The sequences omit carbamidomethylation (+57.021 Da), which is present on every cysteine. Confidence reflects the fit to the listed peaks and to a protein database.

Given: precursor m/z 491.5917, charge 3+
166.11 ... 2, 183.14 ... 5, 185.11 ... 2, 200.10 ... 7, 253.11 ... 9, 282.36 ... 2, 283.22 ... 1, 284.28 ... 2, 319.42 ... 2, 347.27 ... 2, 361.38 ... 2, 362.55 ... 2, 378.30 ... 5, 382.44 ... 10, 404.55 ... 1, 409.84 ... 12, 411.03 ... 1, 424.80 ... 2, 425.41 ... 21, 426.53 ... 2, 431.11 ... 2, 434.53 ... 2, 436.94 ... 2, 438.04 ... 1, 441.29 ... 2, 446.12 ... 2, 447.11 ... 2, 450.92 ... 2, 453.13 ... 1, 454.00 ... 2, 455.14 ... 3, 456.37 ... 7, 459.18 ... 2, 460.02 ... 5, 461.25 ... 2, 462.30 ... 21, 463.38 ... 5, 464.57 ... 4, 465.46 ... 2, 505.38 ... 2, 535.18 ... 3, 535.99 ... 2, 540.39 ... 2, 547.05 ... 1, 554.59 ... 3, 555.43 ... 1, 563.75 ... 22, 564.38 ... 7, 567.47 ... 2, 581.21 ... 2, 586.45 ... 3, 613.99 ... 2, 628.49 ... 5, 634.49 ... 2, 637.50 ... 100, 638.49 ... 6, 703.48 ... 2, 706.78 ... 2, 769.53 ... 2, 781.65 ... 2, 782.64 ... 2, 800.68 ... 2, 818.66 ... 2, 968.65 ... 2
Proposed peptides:
- AQFGDK(+8.01)PSEGR(+10.01)PR(+10.01) (almost certain)
Modifications: a heavy SILAC label on K6, a heavy SILAC label on R11 and a heavy SILAC label on R13
Calculated mass: 1471.7526 Da
Precursor mass error: +0.4 ppm
Bonds covered: 5 of 12
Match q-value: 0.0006
From protein: DNA-directed RNA polymerases I, II, and III subunit RPABC1 (Polr2e, Q80UW8)
Protein positions: 42-54
Taxon: Mus musculus
Measured neutral mass: 1471.753 Da
Order not fixed by the main ion series: A1-Q2, G4-K6, P7-E9, G10-R11, P12-R13
Explained peaks:
mz,ion
637.50,y11²⁺
563.75,y10²⁺
462.30,y12-H2O³⁺ or y12-NH3³⁺
425.41,y11³⁺
409.84,y7²⁺
253.11,y4²⁺
200.10,b2
183.14,b2-NH3
282.36,y2
347.27,b3
505.38,y4

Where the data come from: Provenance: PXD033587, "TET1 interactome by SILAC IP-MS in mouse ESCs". The sample was taken from Mus musculus. Experimental condition: material: embryonic stem cells; silac mix: empty vector IP (light) vs Tet1 FLAG IP (heavy). Protease: trypsin. Data were collected with CID fragmentation on LTQ Orbitrap Velos. Fragment m/z values are accurate only to about 0.5.